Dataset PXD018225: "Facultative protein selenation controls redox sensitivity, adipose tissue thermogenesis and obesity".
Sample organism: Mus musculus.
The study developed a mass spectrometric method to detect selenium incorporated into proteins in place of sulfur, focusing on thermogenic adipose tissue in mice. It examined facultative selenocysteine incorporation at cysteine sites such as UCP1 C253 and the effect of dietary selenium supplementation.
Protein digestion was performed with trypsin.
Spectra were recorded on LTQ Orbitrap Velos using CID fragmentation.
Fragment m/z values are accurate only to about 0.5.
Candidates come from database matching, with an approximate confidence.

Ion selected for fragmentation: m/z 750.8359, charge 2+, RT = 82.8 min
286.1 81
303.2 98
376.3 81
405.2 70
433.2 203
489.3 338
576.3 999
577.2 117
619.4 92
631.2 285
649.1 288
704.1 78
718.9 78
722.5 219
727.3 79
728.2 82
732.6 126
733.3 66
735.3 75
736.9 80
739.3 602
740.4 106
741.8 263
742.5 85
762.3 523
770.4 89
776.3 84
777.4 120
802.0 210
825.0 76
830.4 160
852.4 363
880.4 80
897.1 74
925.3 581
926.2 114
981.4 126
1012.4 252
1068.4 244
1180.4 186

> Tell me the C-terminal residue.
Arginine [R].

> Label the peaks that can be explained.
| m/z | ion |
|---|---|
| 303.2 | y2 +QR |
| 489.3 | y3 +W |
| 576.3 | y4 +S |
| 739.3 | y5 +Y |
| 852.4 | y6 +L |
| 981.4 | y7 +E |
| 1068.4 | y8 +S |
| 286.1 | b2 +C(nem)G |
| 433.2 | b3 +F |
| 649.1 | b5 +SE |
| 762.3 | b6 +L |
| 925.3 | b7 +Y |
| 1012.4 | b8 +S |
| 631.2 | b5-H2O |
| 1180.4 | b9-H2O |
| 405.2 | a3 |
| 741.8 | prec-H2O(2+) |
| 577.2 | y4 M+1 |
| 740.4 | y5 M+1 |
| 926.2 | b7 M+1 |

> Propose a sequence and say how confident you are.
C(nem)GFSELYSWQR - 99%

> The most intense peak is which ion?
The signal at m/z 576.3 corresponds to y4, namely the last 4 residues (SWQR), charge 1+.

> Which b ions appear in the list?
b2, b3, b5, b6, b7 and b8.